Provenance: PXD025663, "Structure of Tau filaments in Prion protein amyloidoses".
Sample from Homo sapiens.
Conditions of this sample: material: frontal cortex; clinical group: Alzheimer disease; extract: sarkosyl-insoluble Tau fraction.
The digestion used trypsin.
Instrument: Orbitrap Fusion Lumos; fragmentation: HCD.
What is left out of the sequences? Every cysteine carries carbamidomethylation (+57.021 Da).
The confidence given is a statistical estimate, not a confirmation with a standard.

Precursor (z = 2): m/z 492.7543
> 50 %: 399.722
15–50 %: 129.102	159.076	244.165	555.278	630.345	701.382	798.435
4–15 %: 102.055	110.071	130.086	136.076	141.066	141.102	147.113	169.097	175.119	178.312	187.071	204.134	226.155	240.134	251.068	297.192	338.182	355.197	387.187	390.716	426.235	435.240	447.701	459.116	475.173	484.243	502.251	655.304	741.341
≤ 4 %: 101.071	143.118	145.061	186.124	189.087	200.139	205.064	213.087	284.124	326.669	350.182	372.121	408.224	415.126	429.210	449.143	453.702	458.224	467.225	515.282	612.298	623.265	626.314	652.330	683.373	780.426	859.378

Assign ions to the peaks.
147.113 = y1 | 244.165 = y2 | 502.251 = y4 | 630.345 = y5 | 701.382 = y6 | 798.435 = y7 | 399.722 = y7^2+ | 435.240 = y8^2+ | 187.071 = b2 | 284.124 = b3 | 612.298 = b6 | 741.341 = b7 | 129.102 = y1-H2O | 130.086 = y1-NH3 | 226.155 = y2-H2O | 355.197 = y3-H2O | 683.373 = y6-H2O | 780.426 = y7-H2O | 390.716 = y7-H2O^2+ | 426.235 = y8-H2O^2+ | 159.076 = a2 | 484.243 = precursor-NH3^2+ | 141.102 = int. AP-CO | 169.097 = int. AP | 200.139 = int. AK | 240.134 = int. APA | 297.192 = int. PAK | 387.187 = int. KEE | 458.224 = int. AKEE | 555.278 = int. PAKEE | 652.330 = int. PAKEEP | 102.055 = imm(E)

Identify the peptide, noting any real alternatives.
DAPAKEEPK
How sure: very strong, 99%
Also possible: none close

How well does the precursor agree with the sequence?
Compared with the calculated m/z (492.7535), the error amounts to +1.7 ppm.

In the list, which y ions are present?
y1, y2, y4, y5, y6, y7 and y8.

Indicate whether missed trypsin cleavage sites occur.
Number missed: 1, directly after K5.

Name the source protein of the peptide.
Neuromodulin (GAP43, P17677), residues 158 to 166.